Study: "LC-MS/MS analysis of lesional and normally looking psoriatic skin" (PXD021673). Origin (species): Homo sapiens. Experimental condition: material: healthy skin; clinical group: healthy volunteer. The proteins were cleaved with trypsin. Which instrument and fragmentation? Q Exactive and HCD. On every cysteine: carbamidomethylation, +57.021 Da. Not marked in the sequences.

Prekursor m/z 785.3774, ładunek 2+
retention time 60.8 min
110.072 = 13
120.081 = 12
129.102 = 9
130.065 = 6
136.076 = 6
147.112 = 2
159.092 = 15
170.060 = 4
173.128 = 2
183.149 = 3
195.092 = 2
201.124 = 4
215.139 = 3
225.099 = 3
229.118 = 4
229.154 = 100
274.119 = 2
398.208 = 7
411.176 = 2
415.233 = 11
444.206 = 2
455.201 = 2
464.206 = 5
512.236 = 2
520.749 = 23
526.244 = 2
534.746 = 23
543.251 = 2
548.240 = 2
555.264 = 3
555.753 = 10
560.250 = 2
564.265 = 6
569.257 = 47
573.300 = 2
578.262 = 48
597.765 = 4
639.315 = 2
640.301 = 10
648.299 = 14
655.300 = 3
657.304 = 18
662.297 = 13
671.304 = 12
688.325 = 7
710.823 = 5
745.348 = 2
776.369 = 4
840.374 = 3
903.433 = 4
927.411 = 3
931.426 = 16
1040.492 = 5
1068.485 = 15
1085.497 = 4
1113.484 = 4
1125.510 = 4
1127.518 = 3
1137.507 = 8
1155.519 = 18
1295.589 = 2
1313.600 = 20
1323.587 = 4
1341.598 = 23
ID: LDTSRDGWHSWPI (99%)
Precursor error: +1.9 ppm
Explained intensity: 69%
Backbone bonds with an ion: 8 of 12
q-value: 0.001
From protein: Hemopexin (HPX, P02790)
Taxon: Homo sapiens
Cleavage: one end was not made by the enzyme
Residues whose order the peaks leave open: L1-D2, T3-R5, P12-I13
Annotation:
* 229.154 = y2
* 578.262 = b10++
* 569.257 = b10-H2O++
* 534.746 = b9++
* 1341.598 = b11
* 1313.600 = a11
* 1155.519 = b10
* 931.426 = b8
* 1068.485 = b9
* 159.092 = imm. W
* 662.297 = b11-H2O++
* 110.072 = imm. H
* 671.304 = b11++
* 415.233 = y3
* 1137.507 = b10-H2O
* 688.325 = b6
* 1040.492 = a9
* 710.823 = b12-H2O++
* 903.433 = a8
* 229.118 = b2
* 1323.587 = b11-H2O
* 776.369 = precursor-H2O++
* 201.124 = a2
* 1127.518 = a10
* 225.099 = int. HS
* 573.300 = b5
* 745.348 = b7
* 411.176 = int. WHS
* 274.119 = int. SW